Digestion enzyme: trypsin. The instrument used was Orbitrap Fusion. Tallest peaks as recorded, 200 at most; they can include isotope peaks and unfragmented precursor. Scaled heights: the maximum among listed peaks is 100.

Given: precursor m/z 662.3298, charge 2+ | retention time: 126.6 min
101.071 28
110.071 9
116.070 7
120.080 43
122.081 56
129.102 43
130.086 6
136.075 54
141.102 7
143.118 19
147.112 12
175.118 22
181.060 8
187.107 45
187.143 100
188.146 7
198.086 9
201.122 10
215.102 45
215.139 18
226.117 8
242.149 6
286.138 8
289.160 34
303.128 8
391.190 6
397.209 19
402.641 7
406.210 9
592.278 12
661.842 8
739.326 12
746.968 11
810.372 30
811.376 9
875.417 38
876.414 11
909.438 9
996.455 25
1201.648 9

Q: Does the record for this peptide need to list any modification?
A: No, none to report.

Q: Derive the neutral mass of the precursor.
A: Neutral mass: 1322.645 Da; formula: (m/z − 1.00728) × 2.

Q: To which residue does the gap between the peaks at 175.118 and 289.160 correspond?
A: The step is 114.042; asparagine (N) has residue mass 114.043 and matches it.

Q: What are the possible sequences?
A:
1. DVLSVAFSTDNR | almost certain, 99%

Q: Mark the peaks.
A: y1 at 175.118; y2 at 289.160; y6 at 739.326; y7 at 810.372; y8 at 909.438; y9 at 996.455; b2 at 215.102; b4-H2O at 397.209; a2 at 187.107; imm F at 120.080; y7 M+1 at 811.376